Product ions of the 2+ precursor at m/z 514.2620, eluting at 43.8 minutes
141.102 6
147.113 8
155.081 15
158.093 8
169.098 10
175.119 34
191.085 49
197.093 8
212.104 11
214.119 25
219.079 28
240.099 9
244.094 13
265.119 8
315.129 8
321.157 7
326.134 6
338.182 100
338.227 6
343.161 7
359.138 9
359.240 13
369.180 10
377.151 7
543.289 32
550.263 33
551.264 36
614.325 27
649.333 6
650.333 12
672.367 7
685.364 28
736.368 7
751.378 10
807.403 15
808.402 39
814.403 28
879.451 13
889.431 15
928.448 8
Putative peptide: NVEGPEGLGR (confidence 0.90)
Mods: none
Molecular formula: C42H70N14O16
Calculated monoisotopic mass: 1026.5094 Da
Precursor error: +0.0 ppm
Bond coverage: 3 of 9
Measured neutral mass: 1026.509 Da
Residues whose order the peaks leave open: N1-V2, G4-G9
Ions assigned:
  175.119 y1
  814.403 y8
  685.364 y7
  214.119 b2
  158.093 y1-NH3
  197.093 b2-NH3
  343.161 b3
  326.134 b3-NH3
Probable second peptide in the scan: M(+15.99)AGTVPDYR (2+, m/z 513.24): b2 219.079, y2 338.182, b4 377.151, y4 550.263, y5 649.333, y7 807.403

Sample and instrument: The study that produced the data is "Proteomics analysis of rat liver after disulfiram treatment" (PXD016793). The origin of the sample is Rattus norvegicus. The protease used was trypsin. Instrument used: Q Exactive. Fragmentation used: HCD.